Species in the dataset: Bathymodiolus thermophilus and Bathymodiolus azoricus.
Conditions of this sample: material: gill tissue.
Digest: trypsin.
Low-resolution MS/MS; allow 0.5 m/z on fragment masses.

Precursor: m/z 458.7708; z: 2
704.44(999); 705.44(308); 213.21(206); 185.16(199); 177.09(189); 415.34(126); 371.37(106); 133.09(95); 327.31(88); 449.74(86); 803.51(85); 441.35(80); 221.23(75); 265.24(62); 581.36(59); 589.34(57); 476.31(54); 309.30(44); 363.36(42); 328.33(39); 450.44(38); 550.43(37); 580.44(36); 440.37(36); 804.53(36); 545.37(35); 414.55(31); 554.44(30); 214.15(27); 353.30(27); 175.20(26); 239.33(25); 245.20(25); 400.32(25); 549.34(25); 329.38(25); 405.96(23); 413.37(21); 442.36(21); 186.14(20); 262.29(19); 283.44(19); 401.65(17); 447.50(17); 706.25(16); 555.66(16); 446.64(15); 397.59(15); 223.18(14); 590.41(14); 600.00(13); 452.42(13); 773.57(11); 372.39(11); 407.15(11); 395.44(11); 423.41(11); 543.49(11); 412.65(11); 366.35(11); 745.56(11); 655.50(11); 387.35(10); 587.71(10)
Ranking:
1. IVDLITDK 0.99
Modified residues: none; Precursor error: -0.7 ppm; Order taken from the database: T6-K8
Peak identities: 185.16 is a2, 213.21 is b2, 245.20 is y2-NH3, 363.36 is y3, 413.37 is a4, 441.35 is b4, 442.36 is b4 iso1, 449.74 is precursor-H2O^2+, 476.31 is y4, 554.44 is b5, 589.34 is y5, 590.41 is y5 iso1, 704.44 is y6, 705.44 is y6 iso1, 803.51 is y7, 804.53 is y7 iso1